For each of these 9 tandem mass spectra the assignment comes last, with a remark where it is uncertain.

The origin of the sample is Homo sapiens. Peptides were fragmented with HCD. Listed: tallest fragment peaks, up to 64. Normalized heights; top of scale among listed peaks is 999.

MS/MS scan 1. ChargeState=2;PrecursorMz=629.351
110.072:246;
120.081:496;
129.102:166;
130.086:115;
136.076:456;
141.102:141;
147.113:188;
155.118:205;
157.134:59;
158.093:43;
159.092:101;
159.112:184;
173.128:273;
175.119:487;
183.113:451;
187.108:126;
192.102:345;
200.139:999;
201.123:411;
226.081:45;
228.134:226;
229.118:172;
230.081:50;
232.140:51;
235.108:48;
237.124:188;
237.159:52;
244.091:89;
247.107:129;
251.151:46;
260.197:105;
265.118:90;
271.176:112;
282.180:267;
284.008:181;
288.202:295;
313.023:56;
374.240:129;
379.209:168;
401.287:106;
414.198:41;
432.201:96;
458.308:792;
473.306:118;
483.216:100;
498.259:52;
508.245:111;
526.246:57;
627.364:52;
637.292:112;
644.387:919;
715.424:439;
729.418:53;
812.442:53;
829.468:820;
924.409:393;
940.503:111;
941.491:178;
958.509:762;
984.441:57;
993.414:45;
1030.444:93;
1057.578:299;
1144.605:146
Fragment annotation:
175.119	y1
288.202	y2
401.287	y3
458.308	y4
644.387	y5
715.424	y6
829.468	y7
958.509	y8
1057.578	y9
1144.605	y10
201.123	b2
158.093	y1-NH3
271.176	y2-NH3
627.364	y5-NH3
812.442	y7-NH3
940.503	y8-H2O
941.491	y8-NH3
183.113	b2-H2O
282.180	b3-H2O
526.246	b5-NH3
173.128	a2
159.112	internal-SV-CO
187.108	internal-SV
226.081	internal-EN-H2O
229.118	internal-VE
244.091	internal-EN
414.198	internal-VENA
159.092	imm. W
Proposed peptide: LSVENAWGILR
Confidence in the match: confident
Next best: none close
Share of listed intensity explained: 56%

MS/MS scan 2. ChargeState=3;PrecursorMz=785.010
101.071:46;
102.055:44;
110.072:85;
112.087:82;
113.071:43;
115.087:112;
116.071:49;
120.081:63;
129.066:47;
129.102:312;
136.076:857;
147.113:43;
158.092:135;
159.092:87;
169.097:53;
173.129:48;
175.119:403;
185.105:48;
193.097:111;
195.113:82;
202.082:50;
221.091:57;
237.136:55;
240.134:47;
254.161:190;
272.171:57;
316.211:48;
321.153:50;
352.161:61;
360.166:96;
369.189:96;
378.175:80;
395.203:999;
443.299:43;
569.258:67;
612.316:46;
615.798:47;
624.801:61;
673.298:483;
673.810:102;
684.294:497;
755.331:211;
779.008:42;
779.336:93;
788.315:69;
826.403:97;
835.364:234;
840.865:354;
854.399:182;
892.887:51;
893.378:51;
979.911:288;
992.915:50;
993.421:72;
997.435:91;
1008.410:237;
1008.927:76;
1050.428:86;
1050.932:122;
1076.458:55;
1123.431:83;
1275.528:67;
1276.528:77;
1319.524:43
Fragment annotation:
175.119	y1
395.203	y3
673.298	y5
788.315	y6
1008.410	y8
1123.431	y9
835.364	y14++
892.887	y15++
992.915	y17++
1050.428	y18++
254.161	b2
369.189	b3
569.258	b5
684.294	b6
755.331	b7
378.175	b7++
854.399	b8
615.798	b11++
840.865	b15++
979.911	b17++
158.092	y1-NH3
321.153	y2-NH3
1319.524	y11-NH3
237.136	b2-NH3
352.161	b3-NH3
826.403	a8
779.008	precursor-H2O+++
779.336	precursor-NH3+++
193.097	internal-YG-CO
221.091	internal-YG
102.055	imm. E
112.087	imm. R-NH3
136.076	imm. Y
993.421	y17++ isotope
1050.932	y18++ isotope
Proposed peptide: PRDAEDAVYGRDGYDYDGYR
Confidence in the match: confident
Next best: none close
Share of listed intensity explained: 76%

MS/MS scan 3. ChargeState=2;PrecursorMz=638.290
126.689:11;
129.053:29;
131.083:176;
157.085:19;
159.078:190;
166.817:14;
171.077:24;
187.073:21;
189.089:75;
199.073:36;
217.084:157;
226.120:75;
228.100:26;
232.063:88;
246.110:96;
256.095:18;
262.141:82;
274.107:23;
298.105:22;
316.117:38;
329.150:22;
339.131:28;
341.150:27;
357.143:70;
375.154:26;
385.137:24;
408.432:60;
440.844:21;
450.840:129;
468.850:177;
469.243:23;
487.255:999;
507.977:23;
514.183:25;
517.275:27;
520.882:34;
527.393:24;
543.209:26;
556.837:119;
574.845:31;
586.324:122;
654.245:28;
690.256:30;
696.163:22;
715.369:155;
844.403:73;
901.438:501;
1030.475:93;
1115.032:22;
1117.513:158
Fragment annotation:
262.141	y2
487.255	y4
586.324	y5
715.369	y6
844.403	y7
901.438	y8
1030.475	y9
1117.513	y10
159.078	b2
246.110	b3
375.154	b4
690.256	b7
469.243	y4-H2O
228.100	b3-H2O
357.143	b4-H2O
543.209	b6-H2O
131.083	a2
187.073	internal-EG
189.089	internal-SE-CO
199.073	internal-SE-H2O
217.084	internal-SE
226.120	internal-PQ
256.095	internal-SEG-H2O
274.107	internal-SEG
298.105	internal-EGE-H2O
316.117	internal-EGE
341.150	internal-PQD
Proposed peptide: SASEGEEVPQDK
Confidence in the match: confident
Next best: none close
Share of listed intensity explained: 77%

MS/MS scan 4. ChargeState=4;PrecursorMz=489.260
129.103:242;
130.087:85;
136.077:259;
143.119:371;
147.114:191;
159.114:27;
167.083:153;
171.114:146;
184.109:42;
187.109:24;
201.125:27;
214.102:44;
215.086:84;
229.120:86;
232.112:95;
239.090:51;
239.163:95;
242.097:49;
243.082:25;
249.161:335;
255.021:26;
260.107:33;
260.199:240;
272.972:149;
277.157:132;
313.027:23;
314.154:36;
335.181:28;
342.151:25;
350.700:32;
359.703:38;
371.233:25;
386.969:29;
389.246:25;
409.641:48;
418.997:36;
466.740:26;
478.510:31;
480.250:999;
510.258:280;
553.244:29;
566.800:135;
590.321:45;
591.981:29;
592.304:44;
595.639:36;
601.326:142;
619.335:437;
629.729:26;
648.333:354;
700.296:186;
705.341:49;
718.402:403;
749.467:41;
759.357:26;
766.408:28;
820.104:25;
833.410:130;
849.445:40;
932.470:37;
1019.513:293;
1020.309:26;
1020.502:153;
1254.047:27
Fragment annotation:
147.114	y1
260.199	y2
389.246	y3
619.335	y5
718.402	y6
359.703	y6++
849.445	y7
129.103	y1-H2O
130.087	y1-NH3
371.233	y3-H2O
601.326	y5-H2O
350.700	y6-H2O++
480.250	y8-H2O++
136.077	imm. Y
Proposed peptide: KMIREYRQMVETELK
Confidence in the match: fairly confident
Next best: none close
Share of listed intensity explained: 42%

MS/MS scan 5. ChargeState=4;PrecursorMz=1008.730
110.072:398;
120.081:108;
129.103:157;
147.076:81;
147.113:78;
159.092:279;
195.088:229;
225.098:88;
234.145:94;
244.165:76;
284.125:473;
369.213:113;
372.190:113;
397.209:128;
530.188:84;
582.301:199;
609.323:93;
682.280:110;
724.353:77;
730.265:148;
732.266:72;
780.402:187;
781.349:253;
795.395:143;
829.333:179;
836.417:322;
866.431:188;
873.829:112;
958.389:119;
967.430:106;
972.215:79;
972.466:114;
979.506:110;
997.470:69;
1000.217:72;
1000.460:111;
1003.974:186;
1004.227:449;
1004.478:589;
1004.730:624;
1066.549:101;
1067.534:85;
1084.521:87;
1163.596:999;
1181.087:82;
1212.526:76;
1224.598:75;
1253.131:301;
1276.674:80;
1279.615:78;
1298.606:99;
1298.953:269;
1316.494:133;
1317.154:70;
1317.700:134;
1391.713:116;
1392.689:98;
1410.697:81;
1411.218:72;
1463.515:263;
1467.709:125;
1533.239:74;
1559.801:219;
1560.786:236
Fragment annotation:
147.076	y1
372.190	y3
1181.087	y18++
1224.598	y19++
1253.131	y20++
1317.154	y21++
1467.709	y23++
1533.239	y24++
1084.521	y25+++
1298.953	y32+++
195.088	b2
682.280	b7
781.349	b8
967.430	b9
1004.227	precursor-H2O++++
1004.478	precursor-NH3++++
110.072	imm. H
120.081	imm. F
159.092	imm. W
1004.730	precursor-NH3++++ isotope
Proposed peptide: HGTDDGVVWMN[Deamidated]WKGSWYSMRKMSMKIRPFFPQQ
Confidence in the match: leaning
Next best: HGTDDGVVWMNWKGSWYSMRKMSMKIRPFFPQQ as its M+1 isotope - doubtful
Either deamidation, or the instrument picked a heavier isotope.

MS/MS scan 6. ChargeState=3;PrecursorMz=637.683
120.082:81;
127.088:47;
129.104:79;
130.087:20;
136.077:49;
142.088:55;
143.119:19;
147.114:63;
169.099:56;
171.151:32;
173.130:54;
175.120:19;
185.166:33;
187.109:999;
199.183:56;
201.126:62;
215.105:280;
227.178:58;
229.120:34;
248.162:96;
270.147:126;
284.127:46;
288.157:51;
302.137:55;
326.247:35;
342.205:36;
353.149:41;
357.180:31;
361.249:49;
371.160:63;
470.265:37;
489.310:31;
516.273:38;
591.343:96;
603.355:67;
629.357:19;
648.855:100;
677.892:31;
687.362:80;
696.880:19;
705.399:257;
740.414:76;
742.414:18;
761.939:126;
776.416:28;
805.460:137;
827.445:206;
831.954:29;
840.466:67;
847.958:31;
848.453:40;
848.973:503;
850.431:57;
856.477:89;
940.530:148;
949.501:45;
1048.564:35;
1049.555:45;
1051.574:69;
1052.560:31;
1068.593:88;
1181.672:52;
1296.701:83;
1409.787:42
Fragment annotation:
147.114	y1
248.162	y2
361.249	y3
489.310	y4
603.355	y5
740.414	y6
827.445	y7
940.530	y8
1068.593	y9
1181.672	y10
591.343	y10++
1296.701	y11
648.855	y11++
1409.787	y12
705.399	y12++
761.939	y13++
805.460	y14++
848.973	y15++
215.105	b2
302.137	b3
129.104	y1-H2O
130.087	y1-NH3
1051.574	y9-NH3
696.880	y12-NH3++
840.466	y15-NH3++
284.127	b3-H2O
371.160	b4-H2O
187.109	a2
173.130	internal-SI-CO
199.183	internal-IL-CO
201.126	internal-SI
227.178	internal-IL
229.120	internal-LD
270.147	internal-SSI-H2O
288.157	internal-SSI
342.205	internal-ILD
357.180	internal-DLQ
470.265	internal-LDLQ
Proposed peptide: DVSSILDLQLSHNQLTK
Confidence in the match: confident
Next best: none close
Share of listed intensity explained: 80%

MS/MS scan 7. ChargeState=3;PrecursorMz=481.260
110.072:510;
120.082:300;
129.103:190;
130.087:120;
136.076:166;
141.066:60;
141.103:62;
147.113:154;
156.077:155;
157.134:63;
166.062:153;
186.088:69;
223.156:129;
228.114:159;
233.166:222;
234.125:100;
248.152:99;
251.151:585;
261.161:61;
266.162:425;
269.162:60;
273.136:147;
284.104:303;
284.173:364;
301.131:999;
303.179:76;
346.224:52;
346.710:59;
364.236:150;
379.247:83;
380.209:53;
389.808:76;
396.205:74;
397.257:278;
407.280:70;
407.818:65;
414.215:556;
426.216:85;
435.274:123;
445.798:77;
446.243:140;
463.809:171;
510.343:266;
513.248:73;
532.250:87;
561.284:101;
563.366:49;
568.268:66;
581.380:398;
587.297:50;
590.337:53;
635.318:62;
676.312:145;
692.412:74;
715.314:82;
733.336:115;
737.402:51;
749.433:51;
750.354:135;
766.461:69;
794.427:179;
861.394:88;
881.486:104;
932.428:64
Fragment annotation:
147.113	y1
284.173	y2
397.257	y3
510.343	y4
581.380	y5
766.461	y7
881.486	y8
301.131	b2
414.215	b3
561.284	b4
676.312	b5
733.336	b6
861.394	b7
932.428	b8
129.103	y1-H2O
130.087	y1-NH3
266.162	y2-H2O
379.247	y3-H2O
692.412	y6-NH3
346.710	y6-NH3++
749.433	y7-NH3
396.205	b3-H2O
273.136	a2
186.088	internal-GQ
223.156	internal-HL-CO
233.166	internal-LF-CO
251.151	internal-HL
261.161	internal-LF
364.236	internal-LLH
435.274	internal-ALLH
513.248	internal-HLFD
110.072	imm. H
120.082	imm. F
136.076	imm. Y
Proposed peptide: YHLFDGQALLHK
Confidence in the match: confident
Next best: none close
Share of listed intensity explained: 72%

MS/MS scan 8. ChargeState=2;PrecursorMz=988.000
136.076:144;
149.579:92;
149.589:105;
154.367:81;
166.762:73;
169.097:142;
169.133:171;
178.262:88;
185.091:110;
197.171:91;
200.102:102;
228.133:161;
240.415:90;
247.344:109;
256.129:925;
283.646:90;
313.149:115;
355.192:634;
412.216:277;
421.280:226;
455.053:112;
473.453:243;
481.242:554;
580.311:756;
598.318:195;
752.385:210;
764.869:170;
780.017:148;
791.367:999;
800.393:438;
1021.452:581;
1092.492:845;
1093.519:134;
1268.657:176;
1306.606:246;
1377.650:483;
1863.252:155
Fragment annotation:
791.367	y7
1021.452	y9
1092.492	y10
1306.606	y12
1377.650	y13
185.091	b2
256.129	b3
355.192	b4
412.216	b5
598.318	b7
481.242	b6-H2O
580.311	b7-H2O
752.385	b9-H2O
228.133	a3
Proposed peptide: [Acetyl]-AAAVGSVATLATEPGEDAFR
Confidence in the match: fairly confident
Next best: none close
Share of listed intensity explained: 68%

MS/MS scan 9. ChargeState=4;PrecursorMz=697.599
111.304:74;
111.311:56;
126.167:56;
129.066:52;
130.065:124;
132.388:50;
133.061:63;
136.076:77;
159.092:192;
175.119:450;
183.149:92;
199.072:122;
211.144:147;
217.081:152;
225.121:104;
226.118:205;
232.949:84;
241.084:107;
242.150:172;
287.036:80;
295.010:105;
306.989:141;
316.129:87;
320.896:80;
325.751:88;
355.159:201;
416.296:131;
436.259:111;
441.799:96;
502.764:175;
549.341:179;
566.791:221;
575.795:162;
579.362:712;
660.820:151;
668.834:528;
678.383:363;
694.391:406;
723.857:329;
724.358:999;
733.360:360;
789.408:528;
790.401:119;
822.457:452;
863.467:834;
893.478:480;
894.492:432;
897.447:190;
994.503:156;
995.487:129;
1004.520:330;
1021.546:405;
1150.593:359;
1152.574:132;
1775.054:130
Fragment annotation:
175.119	y1
416.296	y3
579.362	y4
694.391	y5
822.457	y6
893.478	y7
1021.546	y8
1150.593	y9
575.795	y9++
668.834	y10++
789.408	y12++
897.447	y14++
211.144	b2
549.341	b5
678.383	b6
863.467	b9
994.503	b10
1004.520	y8-NH3
502.764	y8-NH3++
566.791	y9-H2O++
723.857	y11-H2O++
724.358	y11-NH3++
183.149	a2
129.066	internal-AG
199.072	internal-SE-H2O
217.081	internal-SE
226.118	internal-PQ
242.150	internal-LQ
316.129	internal-WE
355.159	internal-PQE
436.259	internal-PLPQ
136.076	imm. Y
159.092	imm. W
Proposed peptide: LPLPQEAGGMSELQWEQAQDYLKR
Confidence in the match: confident
Next best: none close
Share of listed intensity explained: 78%